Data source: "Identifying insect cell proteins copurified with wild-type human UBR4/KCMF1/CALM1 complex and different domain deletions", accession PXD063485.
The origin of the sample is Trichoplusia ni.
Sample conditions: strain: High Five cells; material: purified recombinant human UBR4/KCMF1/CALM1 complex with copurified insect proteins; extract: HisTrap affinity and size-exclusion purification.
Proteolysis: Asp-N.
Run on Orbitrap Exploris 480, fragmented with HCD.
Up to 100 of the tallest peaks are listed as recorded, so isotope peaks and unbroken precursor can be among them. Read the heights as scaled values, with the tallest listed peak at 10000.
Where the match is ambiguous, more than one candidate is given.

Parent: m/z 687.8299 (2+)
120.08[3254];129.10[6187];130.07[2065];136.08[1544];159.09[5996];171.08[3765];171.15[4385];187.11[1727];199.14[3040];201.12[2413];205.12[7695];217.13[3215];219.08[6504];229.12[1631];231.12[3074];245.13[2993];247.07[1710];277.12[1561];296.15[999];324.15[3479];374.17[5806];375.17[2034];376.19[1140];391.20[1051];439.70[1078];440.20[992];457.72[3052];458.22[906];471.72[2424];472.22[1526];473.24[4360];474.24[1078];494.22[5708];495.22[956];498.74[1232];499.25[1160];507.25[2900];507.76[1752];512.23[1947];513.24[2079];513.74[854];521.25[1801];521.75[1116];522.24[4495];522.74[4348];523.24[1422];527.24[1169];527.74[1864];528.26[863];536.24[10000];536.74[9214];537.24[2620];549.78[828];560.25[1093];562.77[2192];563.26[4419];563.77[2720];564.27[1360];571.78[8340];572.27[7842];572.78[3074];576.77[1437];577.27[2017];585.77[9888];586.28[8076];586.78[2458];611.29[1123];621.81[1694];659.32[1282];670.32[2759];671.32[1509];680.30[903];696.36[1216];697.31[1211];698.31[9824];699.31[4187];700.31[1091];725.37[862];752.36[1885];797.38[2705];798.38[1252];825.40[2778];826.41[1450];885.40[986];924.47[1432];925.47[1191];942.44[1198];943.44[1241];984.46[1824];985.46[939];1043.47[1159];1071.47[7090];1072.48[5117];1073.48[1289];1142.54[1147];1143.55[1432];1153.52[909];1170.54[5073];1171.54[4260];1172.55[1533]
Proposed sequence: DMKHWPFEVVS, very high, 99%
Modified residues: none
Molecular formula: C64H91N15O17S
Theoretical neutral mass: 1373.6438 Da
Precursor mass error: +1.0 ppm
Bond coverage: 6 of 10
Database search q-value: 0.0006
What each peak is: 536.24 is b8^2, 585.77 is b9^2, 698.31 is b5, 536.74 is b8^2 iso1, 586.28 is b9^2 iso1, 205.12 is y2, 1071.47 is b8, 219.08 is a2, 159.09 is W immonium, 374.17 is internal PFE, 494.22 is b4-H2O, 1072.48 is b8 iso1, 1170.54 is b9, 171.15 is internal VV-CO, 473.24 is internal PFEV, 1171.54 is b9 iso1, 699.31 is b5 iso1, 324.15 is internal HW, 120.08 is F immonium, 217.13 is internal PF-CO, 199.14 is internal VV, 245.13 is internal PF, 670.32 is a5, 537.24 is b8^2 iso2, 586.78 is b9^2 iso2, 471.72 is b7^2, 201.12 is internal EV-CO, 375.17 is internal PFE iso1, 577.27 is b9-H2O^2 iso1, 512.23 is b4, 187.11 is y2-H2O, 247.07 is b2, 229.12 is internal EV, 277.12 is internal FE, 1172.55 is b9 iso2, 472.22 is b7^2 iso1, 671.32 is a5 iso1, 576.77 is b9-H2O^2, 1143.55 is a9 iso1, 1073.48 is b8 iso2, 943.44 is b7 iso1, 942.44 is b7, 527.24 is b8-H2O^2, 1142.54 is a9, 376.19 is internal FEV, 560.25 is internal WPFE, 700.31 is b5 iso2, 474.24 is internal PFEV iso1, 296.15 is internal HW-CO, 495.22 is b4-H2O iso1, 1153.52 is b9-NH3, 680.30 is b5-H2O